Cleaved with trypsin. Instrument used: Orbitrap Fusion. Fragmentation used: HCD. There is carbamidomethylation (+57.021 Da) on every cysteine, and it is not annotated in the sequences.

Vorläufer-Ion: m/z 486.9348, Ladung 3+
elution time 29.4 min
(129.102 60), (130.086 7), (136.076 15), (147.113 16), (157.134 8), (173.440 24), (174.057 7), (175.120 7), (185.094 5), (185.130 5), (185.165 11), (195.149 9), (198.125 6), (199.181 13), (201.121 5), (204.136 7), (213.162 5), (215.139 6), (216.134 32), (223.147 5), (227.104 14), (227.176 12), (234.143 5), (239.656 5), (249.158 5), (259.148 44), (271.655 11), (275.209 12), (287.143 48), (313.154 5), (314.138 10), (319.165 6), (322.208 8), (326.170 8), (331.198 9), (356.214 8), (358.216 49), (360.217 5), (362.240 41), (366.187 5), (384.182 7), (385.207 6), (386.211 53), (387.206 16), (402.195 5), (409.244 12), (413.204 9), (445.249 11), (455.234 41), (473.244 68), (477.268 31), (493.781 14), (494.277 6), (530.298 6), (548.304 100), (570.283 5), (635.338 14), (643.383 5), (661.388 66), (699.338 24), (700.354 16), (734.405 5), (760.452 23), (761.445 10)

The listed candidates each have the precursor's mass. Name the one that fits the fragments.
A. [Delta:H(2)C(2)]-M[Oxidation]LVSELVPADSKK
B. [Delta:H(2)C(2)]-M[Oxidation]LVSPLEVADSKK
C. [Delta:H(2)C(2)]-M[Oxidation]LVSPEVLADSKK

C: [Delta:H(2)C(2)]-M[Oxidation]LVSPEVLADSKK. Ion matches (b and y): 11 for A, 12 for B and 15 for C.

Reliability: 90%
Assignments:
129.102	y1-H2O
130.086	y1-NH3
147.113	y1
157.134	LA-CO internal
174.057	b1
185.094	SP internal
185.130	LA internal
198.125	SK-H2O internal
216.134	SK internal
227.104	PE internal
259.148	a2
275.209	y2
287.143	b2
314.138	SPE internal
326.170	PEV internal
331.198	y6^2
358.216	a3
362.240	y3
386.211	b3
409.244	b4-CH4SO
413.204	VSPE internal
445.249	y8^2
455.234	b4-H2O
473.244	b4
477.268	y4
493.781	y9^2
530.298	y5-H2O
548.304	y5
635.338	b6-CH4SO
661.388	y6
699.338	b6
734.405	b7-CH4SO
760.452	y7